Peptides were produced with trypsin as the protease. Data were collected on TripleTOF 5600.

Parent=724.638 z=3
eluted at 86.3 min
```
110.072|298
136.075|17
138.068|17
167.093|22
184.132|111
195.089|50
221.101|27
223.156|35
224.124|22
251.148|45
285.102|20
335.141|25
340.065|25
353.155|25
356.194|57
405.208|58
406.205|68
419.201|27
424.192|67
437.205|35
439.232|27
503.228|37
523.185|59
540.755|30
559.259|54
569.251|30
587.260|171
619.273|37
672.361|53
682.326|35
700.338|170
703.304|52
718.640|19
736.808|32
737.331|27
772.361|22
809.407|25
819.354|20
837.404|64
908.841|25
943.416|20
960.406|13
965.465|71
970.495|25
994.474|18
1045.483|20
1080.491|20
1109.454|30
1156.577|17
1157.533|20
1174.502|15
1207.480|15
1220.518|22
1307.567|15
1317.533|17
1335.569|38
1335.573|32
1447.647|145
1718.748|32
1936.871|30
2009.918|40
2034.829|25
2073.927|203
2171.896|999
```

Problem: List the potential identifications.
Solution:
#1 HGGTAYIHQDGS(ph)EHVM(ox)HLS, 99%

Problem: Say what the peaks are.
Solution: y3+ 356.194 | y4+ 503.228 | y18+ 2034.829 | b2+ 195.089 | b4+ 353.155 | b5+ 424.192 | b6+ 587.260 | b7+ 700.338 | b8+ 837.404 | b8++ 419.201 | b9+ 965.465 | b10+ 1080.491 | b10++ 540.755 | b11++ 569.251 | b16++ 908.841 | y4-CH4SO+ 439.232 | y10-H3PO4+ 1109.454 | y11-H3PO4++ 619.273 | y18-H3PO4+ 1936.871 | b4-H2O+ 335.141 | b7-H2O+ 682.326 | b13-H3PO4+ 1335.573 | b14-H3PO4++ 736.808 | b16-H3PO4+ 1718.748 | a2+ 167.093 | a6+ 559.259 | a8+ 809.407 | p-CH4SO+++ 703.304 | p-H2O+++ 718.640 | p+ 2171.896 | Imm-H 110.072 | Imm-Y 136.075